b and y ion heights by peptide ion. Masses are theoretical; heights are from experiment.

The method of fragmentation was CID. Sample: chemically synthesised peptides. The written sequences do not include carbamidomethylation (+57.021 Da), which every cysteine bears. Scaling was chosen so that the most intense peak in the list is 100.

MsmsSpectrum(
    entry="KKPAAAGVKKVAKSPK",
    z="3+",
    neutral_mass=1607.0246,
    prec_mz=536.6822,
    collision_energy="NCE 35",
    mz=np.array([147.11, 213.15, 230.15, 244.17, 257.20, 284.18, 315.20, 331.20, 354.25, 379.25, 425.29, 426.28, 443.30, 459.29, 490.32, 521.34, 530.33, 539.86, 556.86, 567.36, 575.38, 592.38, 624.38, 627.90, 629.40, 639.42, 676.42, 682.94, 723.45, 731.47, 740.47, 757.49, 851.55, 885.59, 979.64, 984.66, 1041.68, 1112.71, 1149.75, 1183.75, 1254.79, 1351.84]),
    intensity=np.array([1, 1, 1, 3, 4, 1, 1, 5, 1, 2, 2, 2, 2, 1, 3, 13, 100, 1, 2, 3, 3, 3, 3, 4, 5, 10, 63, 4, 4, 29, 39, 2, 1, 1, 1, 1, 1, 1, 1, 1, 1, 1]),
    label=["y1", "b4^2", "y4^2", "y2", "b2", "b6^2", "y6^2", "y3", "b3", "y7^2", "b4", "b9^2", "y8^2", "y4", "b10^2", "y10^2", "y5", "b11^2", "y11^2", "b6", "b12^2", "y12^2", "b7", "y13^2", "y6", "b13^2", "y14^2", "b14^2", "b8", "b15^2", "y15^2", "y7", "b9", "y8", "b10", "y9", "y10", "y11", "b12", "y12", "y13", "y14"]
)

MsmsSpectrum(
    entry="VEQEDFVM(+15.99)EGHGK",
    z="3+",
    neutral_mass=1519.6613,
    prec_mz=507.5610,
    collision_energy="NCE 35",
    mz=np.array([147.11, 171.10, 199.61, 204.13, 229.12, 264.13, 337.65, 341.19, 357.18, 387.18, 398.21, 460.72, 486.22, 518.23, 527.26, 582.75, 601.25, 646.78, 659.27, 674.29, 687.79, 711.30, 748.31, 773.36, 847.38, 920.43, 994.42, 1035.46, 1164.50, 1180.48]),
    intensity=np.array([1, 1, 1, 1, 26, 1, 4, 1, 3, 3, 2, 11, 11, 5, 3, 15, 3, 100, 1, 8, 1, 54, 3, 2, 1, 1, 1, 1, 1, 1]),
    label=["y1", "y3^2", "y4^2", "y2", "b2", "y5^2", "y6^2", "y3", "b3", "y7^2", "y4", "y8^2", "b4", "y9^2", "y5", "y10^2", "b5", "y11^2", "b11^2", "y6", "b12^2", "y12^2", "b6", "y7", "b7", "y8", "b8", "y9", "y10", "b10"]
)

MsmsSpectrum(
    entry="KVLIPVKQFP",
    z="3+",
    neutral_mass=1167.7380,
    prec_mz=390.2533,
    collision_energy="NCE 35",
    mz=np.array([116.07, 171.13, 228.17, 260.15, 263.14, 276.20, 309.68, 325.73, 341.25, 358.21, 389.78, 391.20, 454.34, 471.29, 519.29, 527.34, 551.39, 618.36, 650.46, 715.41, 778.55, 828.50, 941.58]),
    intensity=np.array([13, 1, 2, 2, 4, 13, 3, 4, 12, 37, 1, 1, 57, 2, 25, 100, 6, 6, 5, 6, 2, 1, 1]),
    label=["y1", "b3^2", "b2", "y4^2", "y2", "b5^2", "y5^2", "b6^2", "b3", "y6^2", "b7^2", "y3", "b4", "y8^2", "y4", "b9^2", "b5", "y5", "b6", "y6", "b7", "y7", "y8"]
)

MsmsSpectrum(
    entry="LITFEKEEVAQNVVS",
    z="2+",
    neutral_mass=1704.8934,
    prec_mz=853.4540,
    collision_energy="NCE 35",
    mz=np.array([304.19, 328.22, 418.23, 431.24, 475.29, 545.29, 546.29, 580.81, 604.33, 616.31, 617.33, 644.84, 689.85, 701.86, 716.39, 732.43, 740.37, 751.40, 800.93, 845.44, 861.47, 974.48, 990.51, 1089.58, 1102.57, 1160.62, 1231.62, 1288.68, 1378.68, 1402.72, 1479.73, 1501.79]),
    intensity=np.array([1, 1, 2, 1, 1, 1, 3, 1, 2, 1, 7, 1, 1, 19, 3, 2, 3, 100, 51, 1, 2, 1, 8, 29, 2, 9, 1, 11, 1, 2, 1, 2]),
    label=["y3", "b3", "y4", "b7^2", "b4", "b9^2", "y5", "b10^2", "b5", "y11^2", "y6", "b11^2", "y12^2", "b12^2", "y7", "b6", "y13^2", "b13^2", "b14^2", "y8", "b7", "y9", "b8", "b9", "y10", "b10", "y11", "b11", "y12", "b12", "y13", "b13"]
)

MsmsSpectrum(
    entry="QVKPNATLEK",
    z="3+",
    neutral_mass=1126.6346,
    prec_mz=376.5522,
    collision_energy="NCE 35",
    mz=np.array([138.58, 147.11, 178.62, 195.12, 227.14, 228.13, 245.65, 276.16, 281.17, 284.17, 319.68, 338.19, 356.23, 370.21, 386.71, 389.24, 426.75, 450.76, 453.28, 490.29, 491.27, 500.30, 561.32, 567.32, 638.36, 675.37, 739.41, 772.42, 852.49, 981.54]),
    intensity=np.array([1, 65, 1, 8, 5, 8, 23, 14, 9, 1, 4, 8, 15, 6, 11, 93, 6, 87, 6, 69, 100, 23, 18, 2, 2, 1, 2, 4, 2, 1]),
    label=["y2^2", "y1", "b3^2", "y3^2", "b4^2", "b2", "y4^2", "y2", "y5^2", "b5^2", "b6^2", "y6^2", "b3", "b7^2", "y7^2", "y3", "b8^2", "y8^2", "b4", "y4", "b9^2", "y9^2", "y5", "b5", "b6", "y6", "b7", "y7", "b8", "b9"]
)

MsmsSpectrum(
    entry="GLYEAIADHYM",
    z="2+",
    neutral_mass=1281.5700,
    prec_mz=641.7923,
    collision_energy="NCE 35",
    mz=np.array([313.12, 334.18, 375.17, 450.18, 463.22, 475.21, 485.74, 534.26, 556.74, 565.21, 567.27, 613.28, 636.24, 647.34, 718.38, 749.33, 820.37, 833.40, 949.41, 970.46, 1112.47, 1133.53]),
    intensity=np.array([30, 20, 1, 59, 20, 4, 6, 64, 80, 100, 17, 37, 12, 8, 66, 80, 62, 26, 33, 60, 18, 61]),
    label=["y2", "b3", "y6^2", "y3", "b4", "y8^2", "b9^2", "b5", "y9^2", "y4", "b10^2", "y10^2", "y5", "b6", "b7", "y6", "y7", "b8", "y8", "b9", "y9", "b10"]
)

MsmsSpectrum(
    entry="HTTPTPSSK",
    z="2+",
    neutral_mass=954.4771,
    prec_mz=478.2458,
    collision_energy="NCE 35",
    mz=np.array([147.11, 209.62, 219.11, 234.14, 239.11, 260.14, 269.63, 308.67, 318.16, 340.16, 359.19, 361.68, 405.19, 418.23, 538.26, 616.33, 635.31, 717.38, 809.38, 818.43]),
    intensity=np.array([17, 1, 5, 13, 68, 17, 2, 1, 5, 9, 8, 9, 9, 51, 32, 61, 9, 100, 23, 61]),
    label=["y1", "y4^2", "b4^2", "y2", "b2", "y5^2", "b5^2", "y6^2", "b6^2", "b3", "y7^2", "b7^2", "b8^2", "y4", "b5", "y6", "b6", "y7", "b8", "y8"]
)

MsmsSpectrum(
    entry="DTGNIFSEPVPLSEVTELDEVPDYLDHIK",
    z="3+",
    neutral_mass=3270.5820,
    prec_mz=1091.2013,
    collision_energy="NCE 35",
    mz=np.array([388.15, 397.26, 452.23, 500.76, 501.23, 512.28, 550.29, 625.37, 648.30, 672.33, 735.33, 788.43, 793.39, 864.37, 903.46, 957.97, 1000.51, 1001.49, 1058.03, 1060.49, 1099.58, 1106.55, 1156.09, 1157.55, 1228.62, 1270.63, 1343.65, 1357.66, 1456.73, 1486.71, 1506.70, 1528.26, 1563.25, 1578.78, 1585.77, 1686.82, 1785.89, 1815.86, 1914.93, 1928.95]),
    intensity=np.array([13, 6, 1, 8, 46, 5, 5, 3, 24, 7, 10, 13, 4, 47, 5, 13, 100, 61, 8, 39, 12, 91, 5, 3, 19, 36, 16, 3, 7, 5, 1, 4, 3, 1, 7, 4, 1, 5, 1, 1]),
    label=["b4", "y3", "y7^2", "y8^2", "b5", "y4", "y9^2", "y5", "b6", "y11^2", "b7", "y6", "y13^2", "b8", "y7", "y16^2", "y8", "y17^2", "y18^2", "b10", "y9", "y19^2", "y20^2", "b11", "y10", "b12", "y11", "b13", "y12", "b14", "b27^2", "y27^2", "b28^2", "y28^2", "y13", "y14", "y15", "b17", "y16", "b18"]
)

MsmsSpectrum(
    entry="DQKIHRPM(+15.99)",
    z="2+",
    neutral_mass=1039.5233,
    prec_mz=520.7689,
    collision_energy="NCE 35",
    mz=np.array([166.05, 244.09, 263.11, 278.64, 335.18, 372.19, 399.23, 419.21, 438.25, 463.26, 485.27, 556.27, 622.33, 669.35, 778.43, 797.45, 875.48]),
    intensity=np.array([10, 20, 19, 3, 2, 19, 46, 29, 21, 100, 47, 99, 17, 66, 31, 9, 4]),
    label=["y1", "b2", "y2", "y4^2", "y5^2", "b3", "y6^2", "y3", "b7^2", "y7^2", "b4", "y4", "b5", "y5", "b6", "y6", "b7"]
)

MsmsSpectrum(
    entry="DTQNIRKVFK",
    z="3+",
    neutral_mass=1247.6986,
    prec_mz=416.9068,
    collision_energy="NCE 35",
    mz=np.array([147.11, 197.13, 217.08, 261.18, 294.18, 339.23, 345.14, 364.69, 393.25, 395.77, 428.74, 452.79, 459.18, 478.27, 516.82, 521.34, 551.80, 567.34, 572.27, 677.45, 728.37, 790.53, 856.46, 904.57]),
    intensity=np.array([3, 1, 14, 1, 4, 7, 3, 1, 7, 26, 1, 25, 1, 3, 100, 5, 23, 8, 15, 1, 1, 1, 1, 1]),
    label=["y1", "y3^2", "b2", "y4^2", "y2", "y5^2", "b3", "b6^2", "y3", "y6^2", "b7^2", "y7^2", "b4", "b8^2", "y8^2", "y4", "b9^2", "y9^2", "b5", "y5", "b6", "y6", "b7", "y7"]
)

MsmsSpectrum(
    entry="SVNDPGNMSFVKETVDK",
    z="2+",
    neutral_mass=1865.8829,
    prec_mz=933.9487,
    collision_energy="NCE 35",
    mz=np.array([262.14, 301.15, 361.21, 416.18, 462.26, 483.27, 513.23, 570.25, 591.30, 592.30, 649.33, 677.84, 684.29, 703.32, 719.39, 726.36, 753.85, 783.88, 803.38, 815.34, 818.46, 840.90, 860.90, 890.43, 902.37, 965.53, 1049.44, 1052.56, 1148.50, 1183.60, 1276.60, 1297.65, 1354.67, 1405.64, 1451.72, 1506.69, 1566.75, 1605.76, 1680.79, 1720.78]),
    intensity=np.array([1, 1, 1, 3, 3, 1, 1, 1, 3, 1, 2, 2, 2, 1, 4, 100, 1, 3, 2, 2, 4, 4, 3, 7, 6, 3, 1, 6, 2, 3, 1, 1, 1, 2, 14, 1, 1, 1, 1, 2]),
    label=["y2", "b3", "y3", "b4", "y4", "y8^2", "b5", "b6", "y5", "y10^2", "y11^2", "y12^2", "b7", "b13^2", "y6", "y13^2", "b14^2", "y14^2", "b15^2", "b8", "y7", "y15^2", "b16^2", "y16^2", "b9", "y8", "b10", "y9", "b11", "y10", "b12", "y11", "y12", "b13", "y13", "b14", "y14", "b15", "y15", "b16"]
)

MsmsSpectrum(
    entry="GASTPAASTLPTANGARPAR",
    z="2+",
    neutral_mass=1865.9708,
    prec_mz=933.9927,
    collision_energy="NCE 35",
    mz=np.array([317.15, 343.21, 414.20, 485.24, 499.31, 505.78, 556.27, 562.32, 570.35, 612.84, 627.37, 643.30, 656.36, 691.88, 727.40, 741.41, 744.35, 762.89, 775.92, 811.42, 812.45, 826.45, 846.94, 857.44, 869.96, 913.50, 954.49, 1010.55, 1055.54, 1123.63, 1126.57, 1224.68, 1240.62, 1311.71, 1368.68, 1382.75, 1453.79, 1524.78, 1550.84, 1621.83, 1692.87]),
    intensity=np.array([1, 27, 2, 5, 1, 9, 3, 15, 2, 6, 12, 2, 13, 12, 3, 7, 3, 1, 100, 1, 10, 20, 4, 4, 23, 15, 1, 49, 1, 10, 1, 8, 1, 7, 2, 4, 2, 43, 10, 1, 28]),
    label=["b4", "y3", "b5", "b6", "y4", "y10^2", "b7", "y11^2", "y5", "y12^2", "y6", "b8", "y13^2", "y14^2", "y15^2", "y7", "b9", "b17^2", "y16^2", "b18^2", "y8", "y17^2", "b19^2", "b10", "y18^2", "y9", "b11", "y10", "b12", "y11", "b13", "y12", "b14", "y13", "b16", "y14", "y15", "b17", "y16", "b18", "b19"]
)

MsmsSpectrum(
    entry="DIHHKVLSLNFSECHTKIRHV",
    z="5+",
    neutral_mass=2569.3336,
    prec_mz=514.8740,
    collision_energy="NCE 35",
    mz=np.array([168.42, 175.45, 206.13, 211.12, 218.15, 229.12, 244.14, 251.83, 252.12, 255.15, 297.52, 316.17, 348.54, 350.86, 365.70, 366.18, 377.24, 386.55, 411.25, 422.25, 435.58, 465.76, 471.91, 503.24, 522.30, 524.33, 525.78, 547.62, 560.94, 576.63, 579.32, 590.31, 606.63, 614.32, 631.33, 633.82, 640.31, 647.34, 652.86, 696.38, 707.36, 730.40, 735.73, 753.47, 760.90, 764.38, 772.74, 781.41, 818.43, 819.11, 843.48, 864.44, 890.53, 909.44, 920.98, 930.52, 959.97, 970.51, 1034.56, 1043.60, 1050.56, 1080.55, 1157.64, 1158.61, 1171.62, 1179.61, 1391.74]),
    intensity=np.array([1, 1, 1, 1, 1, 4, 1, 3, 1, 1, 1, 8, 3, 7, 8, 8, 5, 15, 3, 7, 4, 23, 34, 21, 21, 4, 20, 6, 2, 14, 55, 44, 6, 44, 6, 100, 1, 18, 42, 4, 47, 1, 1, 2, 3, 6, 1, 1, 1, 1, 1, 2, 1, 1, 1, 3, 1, 1, 1, 1, 1, 1, 1, 1, 1, 1, 1]),
    label=["b4^3", "y4^3", "y3^2", "b5^3", "y5^3", "b2", "b6^3", "y6^3", "b4^2", "y2", "y7^3", "b5^2", "b9^3", "y8^3", "b6^2", "b3", "y6^2", "b10^3", "y3", "b7^2", "b11^3", "b8^2", "y11^3", "b4", "b9^2", "y4", "y8^2", "y13^3", "b14^3", "y14^3", "b10^2", "y9^2", "b15^3", "y15^3", "b5", "y10^2", "b16^3", "y16^3", "b11^2", "b12^2", "y11^2", "b6", "y18^3", "y6", "b13^2", "y12^2", "b19^3", "y19^3", "b20^3", "y20^3", "b7", "y14^2", "y7", "b15^2", "y15^2", "b8", "b16^2", "y16^2", "y17^2", "b9", "y8", "b18^2", "b10", "b19^2", "y19^2", "y9", "b12"]
)

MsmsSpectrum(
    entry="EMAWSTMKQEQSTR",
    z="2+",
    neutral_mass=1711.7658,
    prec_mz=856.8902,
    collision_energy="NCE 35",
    mz=np.array([261.09, 276.17, 332.13, 363.20, 438.73, 483.21, 491.26, 504.25, 518.21, 547.24, 554.77, 598.29, 605.24, 611.77, 620.30, 691.33, 706.29, 719.31, 726.85, 748.36, 792.37, 837.33, 876.45, 965.42, 1007.49, 1093.48, 1108.54, 1195.57, 1222.52, 1350.58, 1381.65, 1437.61, 1452.69, 1538.66]),
    intensity=np.array([2, 2, 6, 10, 3, 1, 27, 4, 7, 2, 6, 24, 5, 1, 30, 62, 6, 1, 66, 79, 48, 5, 68, 3, 52, 12, 60, 100, 17, 4, 17, 2, 7, 2]),
    label=["b2", "y2", "b3", "y3", "y7^2", "b8^2", "y4", "y8^2", "b4", "b9^2", "y9^2", "y10^2", "b5", "b10^2", "y5", "y11^2", "b6", "b12^2", "y12^2", "y6", "y13^2", "b7", "y7", "b8", "y8", "b9", "y9", "y10", "b10", "b11", "y11", "b12", "y12", "b13"]
)